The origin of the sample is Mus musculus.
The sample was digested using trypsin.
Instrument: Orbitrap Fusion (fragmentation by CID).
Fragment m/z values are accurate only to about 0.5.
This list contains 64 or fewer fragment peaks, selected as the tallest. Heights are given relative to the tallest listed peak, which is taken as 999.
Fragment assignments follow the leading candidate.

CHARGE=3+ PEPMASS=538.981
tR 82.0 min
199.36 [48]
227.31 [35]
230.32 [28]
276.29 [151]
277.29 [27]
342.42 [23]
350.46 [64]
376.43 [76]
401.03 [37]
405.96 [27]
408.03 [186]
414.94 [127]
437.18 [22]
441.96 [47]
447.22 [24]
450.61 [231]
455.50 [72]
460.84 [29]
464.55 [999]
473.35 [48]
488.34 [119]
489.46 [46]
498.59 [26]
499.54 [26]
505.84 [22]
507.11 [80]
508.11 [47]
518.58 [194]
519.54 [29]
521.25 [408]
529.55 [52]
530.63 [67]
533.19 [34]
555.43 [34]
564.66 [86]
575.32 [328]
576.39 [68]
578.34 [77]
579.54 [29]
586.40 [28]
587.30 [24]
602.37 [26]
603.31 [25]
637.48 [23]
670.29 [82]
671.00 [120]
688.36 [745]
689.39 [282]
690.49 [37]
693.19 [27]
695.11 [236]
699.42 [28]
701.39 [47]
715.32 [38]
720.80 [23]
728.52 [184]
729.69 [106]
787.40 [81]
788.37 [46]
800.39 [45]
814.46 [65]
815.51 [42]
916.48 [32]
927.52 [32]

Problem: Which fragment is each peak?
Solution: 276.29 y2+, 488.34 y4+, 575.32 y5+, 688.36 y6+, 787.40 y7+, 916.48 y8+, 637.48 y9++, 695.11 y10++, 227.31 b2+, 699.42 b4+, 414.94 b5++, 927.52 b6+, 464.55 b6++, 521.25 b7++, 564.66 b8++, 670.29 b10++ or y6-H2O+, 489.46 y4+ iso1, 576.39 y5+ iso1, 689.39 y6+ iso1, 788.37 y7+ iso1

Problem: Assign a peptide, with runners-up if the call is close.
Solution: LIDK(tmt)EVISPDTR (prob. 0.99)

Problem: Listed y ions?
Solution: y2, y4, y5, y6, y7, y8, y9 and y10.